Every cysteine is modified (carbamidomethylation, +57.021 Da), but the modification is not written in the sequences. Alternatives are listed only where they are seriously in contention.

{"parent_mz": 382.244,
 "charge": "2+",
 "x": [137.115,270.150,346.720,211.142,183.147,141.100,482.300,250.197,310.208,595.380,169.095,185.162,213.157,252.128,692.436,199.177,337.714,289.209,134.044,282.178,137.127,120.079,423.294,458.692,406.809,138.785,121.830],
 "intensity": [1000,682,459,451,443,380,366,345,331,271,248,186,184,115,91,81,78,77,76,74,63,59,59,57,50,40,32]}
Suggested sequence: APLVLK[+8.0142]D
Estimated probability: 99%
Runners-up: none close
Mods: a heavy SILAC label on K6
Formula: C29[13C]6H62N6[15N]2O10
Share of listed intensity explained: 75%
Protein match: Parkinson disease protein 7 (PARK7, Q99497)
Location: 183-189
Precursor neutral mass: 762.473 Da
Stretches of unproven order: V4-L5
Peak assignments:
270.150	y2
346.720	y6++
211.142	PL internal
183.147	PL-CO internal
141.100	a2
482.300	y4
250.197	LK[+8.0142] internal
310.208	PLV internal
595.380	y5
169.095	b2
185.162	LV-CO internal
213.157	LV internal
692.436	y6
337.714	y6-H2O++
134.044	y1
282.178	b3
423.294	PLVL internal

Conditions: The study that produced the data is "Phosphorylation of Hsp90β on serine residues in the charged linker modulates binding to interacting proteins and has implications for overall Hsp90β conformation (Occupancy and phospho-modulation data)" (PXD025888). Sample species: Homo sapiens. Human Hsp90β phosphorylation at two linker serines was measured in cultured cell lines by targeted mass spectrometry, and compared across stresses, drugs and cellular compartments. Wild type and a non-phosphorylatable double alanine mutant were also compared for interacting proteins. Note that the instrument was Orbitrap Fusion.